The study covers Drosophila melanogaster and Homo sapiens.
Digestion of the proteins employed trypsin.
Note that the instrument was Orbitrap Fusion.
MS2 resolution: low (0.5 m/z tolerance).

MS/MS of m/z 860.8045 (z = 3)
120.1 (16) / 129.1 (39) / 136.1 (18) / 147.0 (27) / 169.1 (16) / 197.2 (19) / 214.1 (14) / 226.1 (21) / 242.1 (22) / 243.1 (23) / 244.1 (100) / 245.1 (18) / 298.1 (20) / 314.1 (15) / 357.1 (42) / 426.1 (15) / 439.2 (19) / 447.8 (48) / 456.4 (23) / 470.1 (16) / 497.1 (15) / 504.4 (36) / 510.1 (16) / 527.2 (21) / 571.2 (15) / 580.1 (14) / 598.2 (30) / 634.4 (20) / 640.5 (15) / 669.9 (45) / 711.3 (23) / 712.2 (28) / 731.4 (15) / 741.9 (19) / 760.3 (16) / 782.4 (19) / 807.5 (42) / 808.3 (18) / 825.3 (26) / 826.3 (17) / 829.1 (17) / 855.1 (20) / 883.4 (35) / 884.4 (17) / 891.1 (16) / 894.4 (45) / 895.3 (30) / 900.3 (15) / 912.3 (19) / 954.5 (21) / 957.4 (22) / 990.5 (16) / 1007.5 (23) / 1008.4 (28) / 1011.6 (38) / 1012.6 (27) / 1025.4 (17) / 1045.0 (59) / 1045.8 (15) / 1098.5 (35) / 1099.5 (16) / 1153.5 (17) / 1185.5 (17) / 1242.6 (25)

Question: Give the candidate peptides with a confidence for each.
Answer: TPVSAAANLSIQNAGSSGATAIQIIPK
Certainty: confident
Next best: none close

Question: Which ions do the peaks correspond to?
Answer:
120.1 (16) unassigned / 129.1 (39) unassigned / 136.1 (18) unassigned / 147.0 (27) y1 / 169.1 (16) unassigned / 197.2 (19) unassigned / 214.1 (14) unassigned / 226.1 (21) y2-H2O / 242.1 (22) unassigned / 243.1 (23) unassigned / 244.1 (100) y2 / 245.1 (18) unassigned / 298.1 (20) b3 / 314.1 (15) unassigned / 357.1 (42) y3 / 426.1 (15) unassigned / 439.2 (19) unassigned / 447.8 (48) unassigned / 456.4 (23) unassigned / 470.1 (16) y4 / 497.1 (15) unassigned / 504.4 (36) unassigned / 510.1 (16) unassigned / 527.2 (21) b6 / 571.2 (15) unassigned / 580.1 (14) unassigned / 598.2 (30) b7 / 634.4 (20) b13 2+ / 640.5 (15) unassigned / 669.9 (45) b14 2+ / 711.3 (23) y6 / 712.2 (28) b8 / 731.4 (15) unassigned / 741.9 (19) b16 2+ / 760.3 (16) unassigned / 782.4 (19) y7 / 807.5 (42) unassigned / 808.3 (18) unassigned / 825.3 (26) b9 / 826.3 (17) b9 13C / 829.1 (17) unassigned / 855.1 (20) unassigned / 883.4 (35) y8 / 884.4 (17) y8 13C / 891.1 (16) b20-H2O 2+ / 894.4 (45) b10-H2O / 895.3 (30) b10-H2O 13C / 900.3 (15) b20 2+ / 912.3 (19) b10 / 954.5 (21) y9 / 957.4 (22) unassigned / 990.5 (16) unassigned / 1007.5 (23) b11-H2O / 1008.4 (28) b11-NH3 / 1011.6 (38) y10 / 1012.6 (27) y10 13C / 1025.4 (17) b11 / 1045.0 (59) unassigned / 1045.8 (15) unassigned / 1098.5 (35) y11 / 1099.5 (16) y11 13C / 1153.5 (17) b12 / 1185.5 (17) y12 / 1242.6 (25) y13

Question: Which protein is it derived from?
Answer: Transcription factor Jra (Jra, P18289, Drosophila melanogaster), residues 3 to 29.

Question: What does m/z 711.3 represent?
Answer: The peak at m/z 711.3 is the ion y6, which here means the last 6 residues (IQIIPK), charge 1+.

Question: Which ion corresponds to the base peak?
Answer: For m/z 244.1, the assignment is y2: the last 2 residues (PK), charge 1+.